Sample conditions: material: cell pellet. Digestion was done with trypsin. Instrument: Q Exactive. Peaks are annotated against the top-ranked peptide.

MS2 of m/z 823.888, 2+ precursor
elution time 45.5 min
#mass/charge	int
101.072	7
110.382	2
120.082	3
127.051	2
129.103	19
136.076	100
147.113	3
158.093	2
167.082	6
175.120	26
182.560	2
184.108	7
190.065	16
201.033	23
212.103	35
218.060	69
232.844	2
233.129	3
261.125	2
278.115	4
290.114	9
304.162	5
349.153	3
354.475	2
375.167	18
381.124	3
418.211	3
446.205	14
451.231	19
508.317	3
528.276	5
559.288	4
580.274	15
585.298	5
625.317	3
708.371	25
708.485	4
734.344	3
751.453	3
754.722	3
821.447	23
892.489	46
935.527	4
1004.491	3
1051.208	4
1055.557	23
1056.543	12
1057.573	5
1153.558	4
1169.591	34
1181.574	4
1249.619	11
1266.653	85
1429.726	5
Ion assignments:
175.120  y1 +R
304.162  y2 +E
451.231  y3 +F
580.274  y4 +E
708.371  y5 +K
821.447  y6 +L
892.489  y7 +A
1055.557  y8 +Y
528.276  y8 2+
1169.591  y9 +N
585.298  y9 2+
1266.653  y10 +P
1429.726  y11 +Y
218.060  b2 +GC(+57.02)
381.124  b3 +Y
158.093  y1-NH3
1249.619  y10-NH3
625.317  y10-NH3 2+
190.065  a2
184.108  internal-PN-CO
212.103  internal-PN
233.129  internal-YP-CO
261.125  internal-YP
278.115  internal-NY
349.153  internal-NYA
375.167  internal-YPN
446.205  internal-PNYA
559.288  internal-PNYAL
120.082  F immonium
136.076  Y immonium
Proposed peptide: GC(+57.02)YPNYALKEFER (confident, 99%)
PTMs: carbamidomethylation on C2; Formula: C74H107N19O22S; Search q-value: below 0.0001; From protein: 6-phospho-beta-glucosidase (bglA, A0A0B7GVP2); Protein positions: 270-282; Neutral mass: 1645.761 Da; Stretches of unproven order: G1-C2